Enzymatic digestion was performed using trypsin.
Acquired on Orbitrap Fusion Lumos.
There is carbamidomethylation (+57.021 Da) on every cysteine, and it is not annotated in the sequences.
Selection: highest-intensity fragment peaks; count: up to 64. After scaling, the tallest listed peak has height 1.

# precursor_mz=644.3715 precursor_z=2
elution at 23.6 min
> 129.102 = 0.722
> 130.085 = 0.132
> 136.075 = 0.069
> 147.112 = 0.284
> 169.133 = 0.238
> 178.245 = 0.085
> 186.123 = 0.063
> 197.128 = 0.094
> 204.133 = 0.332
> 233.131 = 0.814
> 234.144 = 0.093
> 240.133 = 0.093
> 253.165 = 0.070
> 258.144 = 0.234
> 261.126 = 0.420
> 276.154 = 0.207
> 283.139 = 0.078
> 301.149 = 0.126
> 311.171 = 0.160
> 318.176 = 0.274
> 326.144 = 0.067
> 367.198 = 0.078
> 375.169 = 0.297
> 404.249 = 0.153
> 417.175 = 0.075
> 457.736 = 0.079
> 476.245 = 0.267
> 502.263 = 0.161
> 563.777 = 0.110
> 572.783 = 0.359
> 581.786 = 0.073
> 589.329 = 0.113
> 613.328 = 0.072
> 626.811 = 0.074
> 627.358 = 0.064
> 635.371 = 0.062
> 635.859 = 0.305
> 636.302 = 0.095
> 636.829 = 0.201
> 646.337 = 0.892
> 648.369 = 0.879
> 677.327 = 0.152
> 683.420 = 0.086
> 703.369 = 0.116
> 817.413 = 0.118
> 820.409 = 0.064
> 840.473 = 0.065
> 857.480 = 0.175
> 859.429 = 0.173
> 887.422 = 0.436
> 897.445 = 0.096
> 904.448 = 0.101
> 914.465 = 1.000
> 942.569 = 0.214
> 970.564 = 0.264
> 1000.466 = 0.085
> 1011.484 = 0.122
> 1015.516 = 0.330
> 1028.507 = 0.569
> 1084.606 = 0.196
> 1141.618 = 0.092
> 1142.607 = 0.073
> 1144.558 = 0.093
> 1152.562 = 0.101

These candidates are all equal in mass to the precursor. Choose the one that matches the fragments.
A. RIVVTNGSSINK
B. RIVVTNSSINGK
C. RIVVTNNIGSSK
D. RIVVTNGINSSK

RIVVTNSSINGK, listed as B.

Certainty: firm, 99%
Matched peaks:
mz,ion
147.112,y1 +K
204.133,y2 +G
318.176,y3 +N
820.409,y8
683.420,b6
857.480,b8 +SS
970.564,b9 +I
1084.606,b10 +N
1141.618,b11 +G
129.102,y1-H2O
130.085,y1-NH3
186.123,y2-H2O
301.149,y3-NH3
253.165,b2-NH3
942.569,a9
635.859,p-NH3(2+)
Likely interfering peptide: M(+15.99)INPNNINQSK, charge 2, m/z 644.82; its peaks: y2 234.144, b2 261.126, b3 375.169, y4 476.245, y5 589.329, y6 703.369, y7 817.413, y8 914.465, y9 1028.507